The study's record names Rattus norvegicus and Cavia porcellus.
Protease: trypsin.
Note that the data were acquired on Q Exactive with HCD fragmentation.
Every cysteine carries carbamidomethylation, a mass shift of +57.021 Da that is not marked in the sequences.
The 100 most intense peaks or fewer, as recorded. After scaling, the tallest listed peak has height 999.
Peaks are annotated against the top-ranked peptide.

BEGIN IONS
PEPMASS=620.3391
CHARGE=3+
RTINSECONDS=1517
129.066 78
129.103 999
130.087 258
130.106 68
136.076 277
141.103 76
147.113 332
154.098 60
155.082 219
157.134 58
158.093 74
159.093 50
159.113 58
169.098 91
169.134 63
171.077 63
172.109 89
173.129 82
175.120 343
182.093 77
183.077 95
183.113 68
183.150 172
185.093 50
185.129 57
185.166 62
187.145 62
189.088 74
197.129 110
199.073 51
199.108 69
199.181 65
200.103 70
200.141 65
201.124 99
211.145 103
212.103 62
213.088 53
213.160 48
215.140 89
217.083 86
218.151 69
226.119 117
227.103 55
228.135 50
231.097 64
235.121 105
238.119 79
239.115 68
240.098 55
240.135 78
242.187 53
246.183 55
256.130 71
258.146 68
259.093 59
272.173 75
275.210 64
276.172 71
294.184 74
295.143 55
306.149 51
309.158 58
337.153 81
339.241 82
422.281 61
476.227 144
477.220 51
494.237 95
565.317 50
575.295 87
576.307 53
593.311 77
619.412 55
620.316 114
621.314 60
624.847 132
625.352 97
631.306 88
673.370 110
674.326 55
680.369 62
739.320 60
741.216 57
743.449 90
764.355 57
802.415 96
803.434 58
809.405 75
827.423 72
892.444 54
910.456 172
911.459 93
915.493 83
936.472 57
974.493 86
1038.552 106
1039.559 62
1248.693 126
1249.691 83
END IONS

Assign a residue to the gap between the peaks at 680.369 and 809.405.
The interval measures 129.036 and matches glutamate (E), residue mass 129.043.

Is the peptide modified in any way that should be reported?
No modification to report.

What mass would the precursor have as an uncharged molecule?
In daltons, 1857.995, from (m/z − 1.00728) × 3.

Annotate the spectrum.
147.113 y(1) +K, 275.210 y(2) +K, 422.281 y(3) +F, 680.369 y(5) +EE, 809.405 y(6) +E, 910.456 y(7) +T, 1038.552 y(8) +K, 1248.693 y(10) +PL, 624.847 y(10)^2, 200.103 b(2) +QA, 129.103 y(1)-18, 130.087 y(1)-17, 892.444 y(7)-18, 182.093 b(2)-18, 183.077 b(2)-17, 239.115 b(3)-18, 240.098 b(3)-17, 337.153 b(4)-17, 494.237 b(6)-18, 593.311 b(7)-18, 803.434 b(9)-18, 172.109 a(2), 226.119 AGP internal, 238.119 PAS-18 internal, 240.135 ASV-18 internal, 256.130 PAS internal, 258.146 ASV internal, 339.241 PLK internal, 130.106 y(1)-18 13C, 625.352 y(10)^2 13C, 911.459 y(7) 13C, 1039.559 y(8) 13C, 1249.691 y(10) 13C

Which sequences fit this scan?
- QAGPASVPLKTEEEFKK [0.99]